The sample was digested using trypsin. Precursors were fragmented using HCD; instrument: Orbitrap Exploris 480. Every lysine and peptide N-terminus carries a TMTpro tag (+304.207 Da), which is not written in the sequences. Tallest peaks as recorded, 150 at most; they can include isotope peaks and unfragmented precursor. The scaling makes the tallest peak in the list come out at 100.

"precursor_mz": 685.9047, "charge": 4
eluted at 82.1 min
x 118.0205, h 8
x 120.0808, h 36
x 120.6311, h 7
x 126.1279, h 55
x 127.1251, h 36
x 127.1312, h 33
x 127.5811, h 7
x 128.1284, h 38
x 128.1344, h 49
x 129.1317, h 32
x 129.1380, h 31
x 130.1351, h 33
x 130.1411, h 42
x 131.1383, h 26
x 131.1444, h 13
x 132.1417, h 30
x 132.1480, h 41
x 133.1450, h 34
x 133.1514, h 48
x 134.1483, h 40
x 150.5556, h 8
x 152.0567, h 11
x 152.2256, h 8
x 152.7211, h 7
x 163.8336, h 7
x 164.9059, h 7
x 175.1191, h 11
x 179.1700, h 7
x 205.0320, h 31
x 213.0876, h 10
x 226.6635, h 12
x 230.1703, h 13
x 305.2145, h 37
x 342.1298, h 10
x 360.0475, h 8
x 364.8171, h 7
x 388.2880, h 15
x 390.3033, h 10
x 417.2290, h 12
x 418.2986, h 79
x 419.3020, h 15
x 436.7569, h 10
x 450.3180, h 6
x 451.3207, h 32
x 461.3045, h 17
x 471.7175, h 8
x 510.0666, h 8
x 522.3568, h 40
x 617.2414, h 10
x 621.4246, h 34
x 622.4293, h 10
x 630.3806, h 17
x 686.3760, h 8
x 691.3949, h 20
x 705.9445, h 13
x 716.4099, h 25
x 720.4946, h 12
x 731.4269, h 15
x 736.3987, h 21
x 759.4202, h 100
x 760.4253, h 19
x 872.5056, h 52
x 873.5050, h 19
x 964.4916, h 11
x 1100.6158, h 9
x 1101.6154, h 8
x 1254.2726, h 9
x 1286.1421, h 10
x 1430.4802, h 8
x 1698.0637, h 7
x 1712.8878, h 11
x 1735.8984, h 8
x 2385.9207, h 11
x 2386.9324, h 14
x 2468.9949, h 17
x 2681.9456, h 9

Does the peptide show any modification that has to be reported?
No.

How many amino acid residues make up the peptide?
16 residues.

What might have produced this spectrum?
IPDEIIDMVKEEVVAK
Match confidence: near certain

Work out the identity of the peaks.
reporter ion 126.1279 | reporter ion 127.1251 | reporter ion 127.1312 | reporter ion 128.1284 | reporter ion 128.1344 | reporter ion 129.1317 | reporter ion 129.1380 | reporter ion 130.1351 | reporter ion 130.1411 | reporter ion 131.1383 | reporter ion 131.1444 | reporter ion 132.1417 | reporter ion 132.1480 | reporter ion 133.1450 | reporter ion 133.1514 | reporter ion 134.1483 | internal PD 213.0876 | whole tag 305.2145 | internal PDE 342.1298 | a1 390.3033 | b1 418.2986 | b1 isotope 419.3020 | y1 451.3207 | y2 522.3568 | y3 621.4246 | y3 isotope 622.4293 | b3 630.3806 | internal KEE 691.3949 | y7++ 705.9445 | y4 720.4946 | a4 731.4269 | b4 759.4202 | b4 isotope 760.4253 | b5 872.5056 | b5 isotope 873.5050 | b7 1100.6158 | b7 isotope 1101.6154

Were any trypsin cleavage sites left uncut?
No cut occurred after K10, so the count is 1.

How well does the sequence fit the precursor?
The calculated m/z comes out at 685.9051, for an error of -0.6 ppm.

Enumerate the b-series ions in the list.
b1, b3, b4, b5 and b7.